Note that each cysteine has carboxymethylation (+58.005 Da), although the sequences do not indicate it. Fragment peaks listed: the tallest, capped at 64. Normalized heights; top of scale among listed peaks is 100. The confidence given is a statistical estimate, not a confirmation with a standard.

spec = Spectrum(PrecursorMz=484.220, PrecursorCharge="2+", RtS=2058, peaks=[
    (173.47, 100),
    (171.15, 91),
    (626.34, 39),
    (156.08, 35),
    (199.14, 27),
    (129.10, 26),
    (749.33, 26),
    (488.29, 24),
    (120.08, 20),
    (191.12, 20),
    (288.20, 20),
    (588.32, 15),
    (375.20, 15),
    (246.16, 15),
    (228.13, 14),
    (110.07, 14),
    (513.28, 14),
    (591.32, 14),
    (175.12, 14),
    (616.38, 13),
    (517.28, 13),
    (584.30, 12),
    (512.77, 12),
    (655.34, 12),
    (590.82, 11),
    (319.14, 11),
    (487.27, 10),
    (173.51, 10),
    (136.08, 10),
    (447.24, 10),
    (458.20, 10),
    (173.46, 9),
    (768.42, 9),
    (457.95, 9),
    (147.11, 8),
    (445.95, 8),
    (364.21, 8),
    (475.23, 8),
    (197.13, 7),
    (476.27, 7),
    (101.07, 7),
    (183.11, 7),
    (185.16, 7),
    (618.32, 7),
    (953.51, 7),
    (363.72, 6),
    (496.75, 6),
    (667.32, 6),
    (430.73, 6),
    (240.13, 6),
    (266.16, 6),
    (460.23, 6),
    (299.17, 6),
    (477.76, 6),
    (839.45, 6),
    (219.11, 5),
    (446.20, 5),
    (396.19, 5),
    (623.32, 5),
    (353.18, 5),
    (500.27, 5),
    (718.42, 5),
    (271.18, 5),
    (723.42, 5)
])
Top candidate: AFCAGGDIR
Probability correct: 99%
Modified residues: only the fixed ones | Monoisotopic mass: 966.4229 Da | Backbone bonds with an ion: 5 of 8 | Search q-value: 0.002 | Species: Sus scrofa | Residues the ladder does not order: A1-F2, G5-D7
Marked peaks: 120.08 [Imm-F]; 175.12 [y1]; 191.12 [a2]; 219.11 [b2]; 271.18 [y2-NH3]; 288.20 [y2]; 517.28 [y5]; 588.32 [y6]; 749.33 [y7]
Likely co-fragmented peptide: VVAGVANALAHKYH (3+), giving 156.08 [y1]; 199.14 [b2]; 319.14 [y2]; 447.24 [y3]; 584.30 [y4]; 655.34 [y5]; 768.42 [y6]; 839.45 [y7]; 953.51 [y8]

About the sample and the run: The sample originates from Sus scrofa. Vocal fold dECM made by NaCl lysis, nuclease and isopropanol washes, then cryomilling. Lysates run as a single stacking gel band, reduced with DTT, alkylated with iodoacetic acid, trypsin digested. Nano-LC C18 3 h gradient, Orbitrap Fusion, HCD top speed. The sample: material: vocal fold; treatment: decellularized. The digesting enzyme was trypsin. The experiment used Orbitrap Fusion as its mass spectrometer.